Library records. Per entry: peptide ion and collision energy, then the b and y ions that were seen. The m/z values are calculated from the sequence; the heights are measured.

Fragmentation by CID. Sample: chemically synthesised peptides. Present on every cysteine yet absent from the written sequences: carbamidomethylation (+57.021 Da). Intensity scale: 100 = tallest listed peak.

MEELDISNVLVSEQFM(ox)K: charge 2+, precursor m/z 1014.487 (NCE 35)
294.148[1] <y2>
390.133[4] <b3>
441.217[7] <y3>
499.255[1] <y8^2+>
503.217[3] <b4>
569.275[9] <y4>
618.244[9] <b5>
698.318[12] <y5>
705.869[1] <y12^2+>
731.328[14] <b6>
763.382[1] <y13^2+>
785.350[100] <y6>
818.360[6] <b7>
884.418[42] <y7>
884.445[42] <y15^2+>
932.403[3] <b8>
948.967[1] <y16^2+>
997.502[60] <y8>
1031.471[20] <b9>
1096.571[11] <y9>
1144.555[14] <b10>
1210.614[14] <y10>
1243.624[38] <b11>
1297.646[41] <y11>
1330.656[6] <b12>
1410.730[10] <y12>
1459.698[3] <b13>
1525.757[7] <y13>
1587.757[5] <b14>
1638.841[3] <y14>
1734.825[2] <b15>
1881.861[3] <b16>

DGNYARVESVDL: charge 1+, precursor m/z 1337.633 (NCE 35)
433.229[1] <y4>
450.162[1] <b4>
521.199[1] <b5>
562.272[1] <y5>
661.340[1] <y6>
677.300[2] <b6>
776.369[1] <b7>
817.441[1] <y7>
888.479[3] <y8>
905.411[12] <b8>
992.443[2] <b9>
1051.542[2] <y9>
1091.512[29] <b10>
1165.585[2] <y10>
1206.539[88] <b11>
1222.606[100] <y11>

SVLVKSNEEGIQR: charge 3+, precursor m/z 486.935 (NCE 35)
175.119[1] <y1>
187.108[13] <b2>
237.145[1] <y4^2+>
264.181[1] <b5^2+>
300.192[4] <b3>
301.666[1] <y5^2+>
303.178[1] <y2>
307.697[1] <b6^2+>
366.188[1] <y6^2+>
399.260[2] <b4>
416.262[1] <y3>
429.240[2] <b8^2+>
473.283[5] <y4>
493.761[1] <b9^2+>
522.272[1] <b10^2+>
530.773[5] <y9^2+>
580.307[13] <y10^2+>
602.326[2] <y5>
614.387[1] <b6>
636.849[100] <y11^2+>
642.843[1] <b12^2+>
686.383[1] <y12^2+>
728.430[1] <b7>
731.368[1] <y6>
845.411[1] <y7>
857.473[1] <b8>
986.515[1] <b9>
1156.621[1] <b11>

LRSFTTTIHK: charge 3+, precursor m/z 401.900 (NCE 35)
147.113[18] <y1>
179.116[1] <b3^2+>
199.132[2] <y3^2+>
249.655[30] <y4^2+>
252.650[5] <b4^2+>
270.192[7] <b2>
284.172[15] <y2>
300.179[31] <y5^2+>
303.174[27] <b5^2+>
350.703[18] <y6^2+>
353.698[9] <b6^2+>
357.224[12] <b3>
397.256[15] <y3>
404.222[1] <b7^2+>
424.237[1] <y7^2+>
460.764[1] <b8^2+>
467.753[1] <y8^2+>
498.303[100] <y4>
504.293[40] <b4>
529.293[52] <b9^2+>
599.351[82] <y5>
605.341[48] <b5>
700.399[5] <y6>
706.388[20] <b6>
807.436[4] <b7>
920.520[6] <b8>

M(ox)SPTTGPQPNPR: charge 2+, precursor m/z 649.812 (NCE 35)
235.075[6] <b2>
272.172[10] <y2>
332.127[1] <b3>
354.693[1] <y6^2+>
383.204[1] <y7^2+>
386.215[2] <y3>
433.175[3] <b4>
483.267[30] <y4>
484.251[9] <y9^2+>
532.778[100] <y10^2+>
534.223[10] <b5>
576.294[2] <y11^2+>
591.244[5] <b6>
611.326[2] <y5>
688.297[1] <b7>
708.379[17] <y6>
765.400[26] <y7>
816.356[11] <b8>
866.448[10] <y8>
913.408[1] <b9>
967.496[3] <y9>
1027.451[8] <b10>
1064.548[18] <y10>
1124.504[2] <b11>
1151.580[1] <y11>